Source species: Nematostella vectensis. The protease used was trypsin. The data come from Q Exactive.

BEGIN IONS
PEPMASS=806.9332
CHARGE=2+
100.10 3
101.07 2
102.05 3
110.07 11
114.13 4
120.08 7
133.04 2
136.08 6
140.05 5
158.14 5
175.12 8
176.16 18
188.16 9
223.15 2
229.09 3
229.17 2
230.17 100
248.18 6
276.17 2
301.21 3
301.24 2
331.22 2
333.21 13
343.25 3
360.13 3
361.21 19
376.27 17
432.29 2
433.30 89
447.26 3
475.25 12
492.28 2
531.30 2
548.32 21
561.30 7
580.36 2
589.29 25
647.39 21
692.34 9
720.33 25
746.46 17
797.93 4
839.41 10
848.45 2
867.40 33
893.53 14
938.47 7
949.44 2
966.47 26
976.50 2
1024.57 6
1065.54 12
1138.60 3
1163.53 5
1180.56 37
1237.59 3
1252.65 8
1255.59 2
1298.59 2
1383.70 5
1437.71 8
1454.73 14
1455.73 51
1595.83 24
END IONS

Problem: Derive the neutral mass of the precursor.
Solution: It is 1611.852 Da, since (m/z − 1.00728) × 2 gives that value.

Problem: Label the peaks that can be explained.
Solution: 376.27: y1+, 433.30: y2+, 548.32: y3+, 647.39: y4+, 746.46: y5+, 893.53: y6+, 1024.57: y7+, 1138.60: y8+, 1252.65: y9+, 361.21: b1+, 475.25: b2+, 589.29: b3+, 720.33: b4+, 867.40: b5+, 966.47: b6+, 1065.54: b7+, 1180.56: b8+, 1237.59: b9+, 531.30: y3-NH3+, 949.44: b6-NH3+, 1163.53: b8-NH3+, 333.21: a1+, 447.26: a2+, 561.30: a3+, 692.34: a4+, 839.41: a5+, 938.47: a6+, 797.93: precursor-H2O++, 229.09: int(NN), 360.13: int(NNM), 120.08: imm. F, 230.17: cleaved tag

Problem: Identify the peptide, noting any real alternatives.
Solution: (tmt)-MNNMFVVDGK(tmt)
Match confidence: high
Other contenders: none in contention

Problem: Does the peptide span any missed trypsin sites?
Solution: None present.

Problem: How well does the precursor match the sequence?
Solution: 0.0 ppm, based on a calculated m/z of 806.9332.

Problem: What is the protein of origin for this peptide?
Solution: NACHT domain-containing protein (NEMVEDRAFT_v1g219373, A7SY65), residues 315 to 324.

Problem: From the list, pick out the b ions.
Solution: b1, b2, b3, b4, b5, b6, b7, b8 and b9.